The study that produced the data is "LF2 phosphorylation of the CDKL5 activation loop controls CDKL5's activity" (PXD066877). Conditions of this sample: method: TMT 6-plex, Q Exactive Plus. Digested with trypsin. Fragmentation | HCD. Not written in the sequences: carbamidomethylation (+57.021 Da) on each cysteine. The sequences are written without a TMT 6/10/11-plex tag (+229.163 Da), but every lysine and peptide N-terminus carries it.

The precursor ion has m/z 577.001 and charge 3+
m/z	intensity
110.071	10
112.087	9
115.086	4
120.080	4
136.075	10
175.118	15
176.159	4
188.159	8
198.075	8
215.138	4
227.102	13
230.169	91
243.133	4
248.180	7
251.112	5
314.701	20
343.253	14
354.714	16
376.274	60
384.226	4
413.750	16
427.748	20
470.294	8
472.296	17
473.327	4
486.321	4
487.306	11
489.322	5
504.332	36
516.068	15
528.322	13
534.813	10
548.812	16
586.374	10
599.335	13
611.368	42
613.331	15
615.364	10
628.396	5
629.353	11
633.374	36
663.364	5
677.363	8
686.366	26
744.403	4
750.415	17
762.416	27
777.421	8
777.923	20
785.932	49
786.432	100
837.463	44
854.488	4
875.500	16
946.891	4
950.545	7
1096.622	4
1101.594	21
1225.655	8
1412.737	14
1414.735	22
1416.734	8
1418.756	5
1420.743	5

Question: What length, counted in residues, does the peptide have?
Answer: 10 amino acid residues.

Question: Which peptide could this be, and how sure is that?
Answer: LERPELEEQK
Chance of being right: 99%

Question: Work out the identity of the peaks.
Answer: 376.27 (y1), 504.33 (y2), 633.37 (y3), 762.42 (y4), 875.50 (y5), 1101.59 (y7), 629.35 (y8(2+)), 343.25 (b1), 472.30 (b2), 628.40 (b3), 314.70 (b3(2+)), 854.49 (b5), 427.75 (b5(2+)), 1096.62 (b7), 548.81 (b7(2+)), 1225.66 (b8), 613.33 (b8(2+)), 677.36 (b9(2+)), 486.32 (y2-18), 487.31 (y2-17), 615.36 (y3-18), 744.40 (y4-18), 611.37 (b3-17), 354.71 (b4-17(2+)), 837.46 (b5-17), 950.55 (b6-17), 215.14 (int. EL-28), 227.10 (int. PE), 243.13 (int. EL), 112.09 (imm. R-17), 230.17 (intact tag)

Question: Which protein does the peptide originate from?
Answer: Dynein axonemal heavy chain 7 (CHLRE_05g244250v5, A0A2K3DSC5), residues 3398 to 3407.